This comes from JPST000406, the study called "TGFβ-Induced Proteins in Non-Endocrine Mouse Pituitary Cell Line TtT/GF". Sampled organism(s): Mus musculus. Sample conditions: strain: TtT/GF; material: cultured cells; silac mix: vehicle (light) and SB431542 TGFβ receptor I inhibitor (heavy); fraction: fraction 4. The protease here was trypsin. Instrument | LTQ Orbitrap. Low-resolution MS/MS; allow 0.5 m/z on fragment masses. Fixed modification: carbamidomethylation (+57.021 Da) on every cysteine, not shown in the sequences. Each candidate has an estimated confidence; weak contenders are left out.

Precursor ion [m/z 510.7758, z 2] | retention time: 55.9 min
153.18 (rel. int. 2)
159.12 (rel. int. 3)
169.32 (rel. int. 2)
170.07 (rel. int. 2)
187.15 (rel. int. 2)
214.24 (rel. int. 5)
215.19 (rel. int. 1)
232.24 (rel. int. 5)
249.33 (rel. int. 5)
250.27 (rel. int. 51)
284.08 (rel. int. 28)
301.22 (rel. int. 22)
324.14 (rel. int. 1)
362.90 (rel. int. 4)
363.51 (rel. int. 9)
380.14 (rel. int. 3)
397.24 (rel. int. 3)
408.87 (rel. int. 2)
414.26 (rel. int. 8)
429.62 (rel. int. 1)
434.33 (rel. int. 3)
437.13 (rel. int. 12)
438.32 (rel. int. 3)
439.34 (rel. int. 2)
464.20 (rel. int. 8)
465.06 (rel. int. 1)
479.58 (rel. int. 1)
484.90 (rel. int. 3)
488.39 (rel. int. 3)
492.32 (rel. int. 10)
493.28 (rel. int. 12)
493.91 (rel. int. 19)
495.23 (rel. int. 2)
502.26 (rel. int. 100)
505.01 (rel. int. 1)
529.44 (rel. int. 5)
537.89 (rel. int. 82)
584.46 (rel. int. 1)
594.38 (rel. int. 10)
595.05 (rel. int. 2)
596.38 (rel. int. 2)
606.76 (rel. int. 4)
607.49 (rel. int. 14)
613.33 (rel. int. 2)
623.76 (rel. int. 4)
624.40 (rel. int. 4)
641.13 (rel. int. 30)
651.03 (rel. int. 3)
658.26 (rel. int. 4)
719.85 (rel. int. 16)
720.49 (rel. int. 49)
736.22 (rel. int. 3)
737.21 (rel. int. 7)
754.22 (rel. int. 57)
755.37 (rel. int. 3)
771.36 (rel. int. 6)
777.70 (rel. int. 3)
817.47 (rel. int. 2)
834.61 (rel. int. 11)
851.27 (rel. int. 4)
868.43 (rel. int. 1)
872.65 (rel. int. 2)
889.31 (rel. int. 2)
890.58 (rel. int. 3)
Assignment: WNLDELPK(+6)
Certainty: high
Other possibilities: none close
Monoisotopic mass: 1019.5383 Da; Precursor mass error: -1.3 ppm; Matched intensity: 49%; Precursor neutral mass: 1019.537 Da
What each peak is:
502.26 → prec-18^2
250.27 → y2
720.49 → y6
284.08 → b2-17
301.22 → b2
607.49 → y5
834.61 → y7
492.32 → y4
363.51 → y3
414.26 → b3
771.36 → b6
232.24 → y2-18
529.44 → b4
658.26 → b5
397.24 → b3-17
153.18 → y1